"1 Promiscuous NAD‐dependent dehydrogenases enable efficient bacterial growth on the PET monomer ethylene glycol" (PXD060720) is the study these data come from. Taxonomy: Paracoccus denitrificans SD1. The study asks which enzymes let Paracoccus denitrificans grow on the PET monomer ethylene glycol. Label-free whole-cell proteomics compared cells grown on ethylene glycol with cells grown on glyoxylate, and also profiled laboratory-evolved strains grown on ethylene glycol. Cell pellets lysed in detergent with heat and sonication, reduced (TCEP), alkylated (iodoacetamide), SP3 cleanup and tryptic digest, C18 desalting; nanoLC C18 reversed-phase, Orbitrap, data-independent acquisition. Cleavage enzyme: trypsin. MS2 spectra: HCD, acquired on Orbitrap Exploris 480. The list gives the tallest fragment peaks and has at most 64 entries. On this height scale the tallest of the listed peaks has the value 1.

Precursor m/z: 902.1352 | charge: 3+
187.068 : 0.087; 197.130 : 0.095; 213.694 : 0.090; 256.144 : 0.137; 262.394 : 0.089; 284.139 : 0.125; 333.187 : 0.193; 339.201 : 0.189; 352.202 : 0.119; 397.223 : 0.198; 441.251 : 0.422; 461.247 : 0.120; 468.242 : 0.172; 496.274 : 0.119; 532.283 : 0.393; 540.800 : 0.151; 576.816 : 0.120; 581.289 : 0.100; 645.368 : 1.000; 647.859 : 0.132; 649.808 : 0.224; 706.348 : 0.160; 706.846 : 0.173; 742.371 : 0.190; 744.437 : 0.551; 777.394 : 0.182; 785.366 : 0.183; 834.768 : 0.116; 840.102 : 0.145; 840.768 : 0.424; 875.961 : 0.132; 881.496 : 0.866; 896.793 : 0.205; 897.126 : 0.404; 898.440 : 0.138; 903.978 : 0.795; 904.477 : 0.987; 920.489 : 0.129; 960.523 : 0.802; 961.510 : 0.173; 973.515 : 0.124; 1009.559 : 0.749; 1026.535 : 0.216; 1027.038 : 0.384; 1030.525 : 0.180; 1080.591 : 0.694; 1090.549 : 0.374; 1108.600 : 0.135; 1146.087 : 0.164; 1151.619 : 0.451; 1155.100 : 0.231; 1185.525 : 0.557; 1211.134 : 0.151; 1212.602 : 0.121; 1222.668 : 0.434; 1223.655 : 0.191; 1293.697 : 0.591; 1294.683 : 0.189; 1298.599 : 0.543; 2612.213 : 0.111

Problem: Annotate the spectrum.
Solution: 333.187 y3 +TGR, 461.247 y4 +Q, 532.283 y5 +A, 645.368 y6 +L, 744.437 y7 +V, 881.496 y8 +H, 441.251 y8++, 1009.559 y9 +Q, 1080.591 y10 +A, 540.800 y10++, 1151.619 y11 +A, 1222.668 y12 +A, 1293.697 y13 +A, 903.978 y18++, 960.523 y19++ +L, 1211.134 y23++, 284.139 b2 +WP, 397.223 b3 +L, 785.366 b6 +QEM, 898.440 b7 +L, 1185.525 b10 +GDD, 1298.599 b11 +L, 1030.525 b19++, 496.274 y9-H2O++, 1146.087 y22-NH3++, 256.144 a2, 339.201 internal-PLQ, 468.242 internal-PLQE, 904.477 y18++ isotope

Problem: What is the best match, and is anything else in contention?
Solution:
1) WPLQEMLGDDLLAAAAQHVLAQTGR 0.90
2) PWLQEMLGDDLLAAAAQHVLAQTGR 0.10
These differ by one swap of neighbours.

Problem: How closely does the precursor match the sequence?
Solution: The error is +1.3 ppm relative to the theoretical m/z of 902.1340.

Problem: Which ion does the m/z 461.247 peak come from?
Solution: m/z 461.247 is labelled y4, which refers to the last 4 residues (QTGR), charge 1+.

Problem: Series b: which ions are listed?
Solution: b2, b3, b6, b7, b10, b11 and b19.